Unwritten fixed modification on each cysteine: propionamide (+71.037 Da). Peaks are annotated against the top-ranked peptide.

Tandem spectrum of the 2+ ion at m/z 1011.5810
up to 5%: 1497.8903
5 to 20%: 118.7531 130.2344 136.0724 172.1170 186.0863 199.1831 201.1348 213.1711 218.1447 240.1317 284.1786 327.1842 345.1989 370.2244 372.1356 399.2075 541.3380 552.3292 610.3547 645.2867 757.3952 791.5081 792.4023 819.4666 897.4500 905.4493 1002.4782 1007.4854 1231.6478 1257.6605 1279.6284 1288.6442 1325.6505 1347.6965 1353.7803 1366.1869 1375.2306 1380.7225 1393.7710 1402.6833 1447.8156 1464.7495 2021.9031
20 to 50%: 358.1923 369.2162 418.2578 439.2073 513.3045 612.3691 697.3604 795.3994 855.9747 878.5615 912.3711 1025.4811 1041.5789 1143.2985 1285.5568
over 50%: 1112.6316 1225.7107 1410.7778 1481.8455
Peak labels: 418.2578 = y(4) | 791.5081 = y(7) +LLF | 1041.5789 = y(9) +YS | 1112.6316 = y(10) +A | 1225.7107 = y(11) +I | 1353.7803 = y(12) +Q | 1410.7778 = y(13) +G | 1481.8455 = y(14) +A | 855.9747 = y(17)++ +TGA | 541.3380 = b(6) | 612.3691 = b(7) +A | 1231.6478 = b(13) | 1393.7710 = y(13)-NH3
ID: VLVTGAAGQIAYSLLFSIAK
Estimated probability: 0.90
Elemental formula: C95H156N22O26
Precursor error: -4.3 ppm
Bond coverage: 9 of 19
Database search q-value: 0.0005
Neutral mass: 2021.147 Da
Order not fixed by the main ion series: V1-V3, T4-A6, Y12-S13, L14-F16, S17-K20

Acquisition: Source species: Dicentrarchus labrax. Conditions of this sample: run type: pooled QC. Proteolysis: trypsin. Acquisition instrument: TripleTOF 5600.